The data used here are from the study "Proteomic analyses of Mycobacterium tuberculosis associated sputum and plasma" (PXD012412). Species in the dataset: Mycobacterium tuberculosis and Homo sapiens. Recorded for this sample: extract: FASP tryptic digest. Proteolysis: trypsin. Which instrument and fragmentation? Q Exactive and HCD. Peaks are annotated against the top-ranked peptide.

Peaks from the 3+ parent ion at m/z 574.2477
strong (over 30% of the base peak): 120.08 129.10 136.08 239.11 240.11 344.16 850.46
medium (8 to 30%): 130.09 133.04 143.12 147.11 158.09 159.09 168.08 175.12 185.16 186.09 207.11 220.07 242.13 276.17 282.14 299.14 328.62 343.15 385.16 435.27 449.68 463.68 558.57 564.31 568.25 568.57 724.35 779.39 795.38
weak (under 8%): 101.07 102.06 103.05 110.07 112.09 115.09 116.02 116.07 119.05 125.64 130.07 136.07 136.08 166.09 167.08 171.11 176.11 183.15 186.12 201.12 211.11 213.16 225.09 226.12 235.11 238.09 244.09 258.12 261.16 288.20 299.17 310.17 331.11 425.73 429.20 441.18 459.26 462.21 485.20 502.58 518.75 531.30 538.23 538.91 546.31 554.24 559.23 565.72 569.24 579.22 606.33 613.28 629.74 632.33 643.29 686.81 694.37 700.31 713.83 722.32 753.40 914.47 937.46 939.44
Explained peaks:
102.06 → immonium E
112.09 → immonium R-NH3
120.08 → immonium F
133.04 → a_1
158.09 → y_1-NH3
175.12 → y_1
220.07 → a_2
288.20 → y_2
331.11 → b_3-H2O
435.27 → y_3
538.23 → y_8++
546.31 → y_4-H2O
564.31 → y_4
568.25 → prec-H2O+++
568.57 → prec-NH3+++
643.29 → y_10++
686.81 → y_11++
724.35 → y_5
795.38 → y_6
Rank 1: C[Carbamidomethyl]STSPLLEAC[Carbamidomethyl]EFLR + a calcium ion in place of two protons (+37.947 Da) (site open), 75%
Precursor neutral mass: 1719.721 Da